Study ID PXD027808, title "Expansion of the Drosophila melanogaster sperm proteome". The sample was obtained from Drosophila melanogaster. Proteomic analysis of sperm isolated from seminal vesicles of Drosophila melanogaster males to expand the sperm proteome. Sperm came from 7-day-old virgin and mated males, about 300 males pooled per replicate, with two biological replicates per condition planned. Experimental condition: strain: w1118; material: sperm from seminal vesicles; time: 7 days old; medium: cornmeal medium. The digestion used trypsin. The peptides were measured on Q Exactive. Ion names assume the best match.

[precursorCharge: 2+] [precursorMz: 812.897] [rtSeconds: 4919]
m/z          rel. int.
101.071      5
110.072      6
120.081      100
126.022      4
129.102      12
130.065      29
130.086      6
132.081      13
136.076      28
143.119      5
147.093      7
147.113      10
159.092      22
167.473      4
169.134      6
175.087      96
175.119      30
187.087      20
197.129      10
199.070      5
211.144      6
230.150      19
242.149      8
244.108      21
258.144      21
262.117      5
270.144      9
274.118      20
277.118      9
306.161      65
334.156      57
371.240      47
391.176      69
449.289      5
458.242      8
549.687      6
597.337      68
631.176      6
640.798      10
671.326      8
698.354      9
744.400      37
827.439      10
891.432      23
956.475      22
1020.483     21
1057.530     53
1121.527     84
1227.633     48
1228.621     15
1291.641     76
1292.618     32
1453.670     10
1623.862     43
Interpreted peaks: 175.119 is y1+; 371.240 is y3+; 597.337 is y5+; 744.400 is y6+; 891.432 is y7+; 1020.483 is y8+; 1121.527 is y9+; 1291.641 is y11+; 334.156 is b2+; 391.176 is b3+; 827.439 is y7-CH4SO+; 1057.530 is y9-CH4SO+; 1227.633 is y11-CH4SO+; 306.161 is a2+; 169.134 is int. PV-CO; 197.129 is int. PV; 244.108 is int. WG; 458.242 is int. WGLT; 120.081 is imm. F; 159.092 is imm. W
Proposed peptide: FWGLTEM(ox)FPEPVR
Confidence: confident
Modifications: oxidation on M7
Formula: C77H109N17O20S
Theoretical neutral mass: 1623.7756 Da
From protein: Mitochondrial import receptor subunit TOM22 homolog (mge, Q9VZL1)
Measured neutral mass: 1623.779 Da
Order not fixed by the main ion series: F1-W2, P9-E10, P11-V12